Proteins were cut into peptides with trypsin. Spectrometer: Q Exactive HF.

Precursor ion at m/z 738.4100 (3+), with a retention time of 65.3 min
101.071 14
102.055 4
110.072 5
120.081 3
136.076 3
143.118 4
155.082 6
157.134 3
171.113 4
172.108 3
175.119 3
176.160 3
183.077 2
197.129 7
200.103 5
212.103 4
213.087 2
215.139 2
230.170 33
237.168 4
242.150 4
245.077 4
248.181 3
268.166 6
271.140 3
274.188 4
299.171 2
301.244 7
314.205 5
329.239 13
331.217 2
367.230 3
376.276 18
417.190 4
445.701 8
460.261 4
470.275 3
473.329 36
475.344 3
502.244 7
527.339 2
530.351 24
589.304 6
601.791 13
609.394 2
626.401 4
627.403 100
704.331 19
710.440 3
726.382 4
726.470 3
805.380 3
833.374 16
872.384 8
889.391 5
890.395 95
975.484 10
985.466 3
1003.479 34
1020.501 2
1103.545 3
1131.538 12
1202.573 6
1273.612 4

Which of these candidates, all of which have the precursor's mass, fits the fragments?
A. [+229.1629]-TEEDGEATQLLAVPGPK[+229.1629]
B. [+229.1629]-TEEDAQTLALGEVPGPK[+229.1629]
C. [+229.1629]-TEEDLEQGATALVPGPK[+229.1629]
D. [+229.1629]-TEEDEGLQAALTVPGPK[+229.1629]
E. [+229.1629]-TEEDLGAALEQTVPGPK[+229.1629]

(D)
Matched b and y ions: 12 for A, 11 for B, 13 for C, 17 for D and 11 for E.

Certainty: confident, 99%
Annotated peaks:
627.403,y4
890.395,b6
473.329,y2
1003.479,b7
230.170,intact tag
530.351,y3
704.331,b4
376.276,y1
833.374,b5
101.071,imm(Q)
1131.538,b8
975.484,a7
872.384,b6-H2O
197.129,int VP
155.082,int PG
589.304,b3
1202.573,b9
200.103,int QA
314.205,y4++
242.150,int LQ
102.055,imm(E)
460.261,b2
1273.612,b10
237.168,y2++
171.113,int GL
143.118,int GL-CO
245.077,int ED
985.466,b7-H2O
726.470,y5
172.108,int QA-CO
1103.545,a8
271.140,int QAA
805.380,a5
331.217,b1
609.394,y4-H2O
299.171,int GLQ
215.139,int LT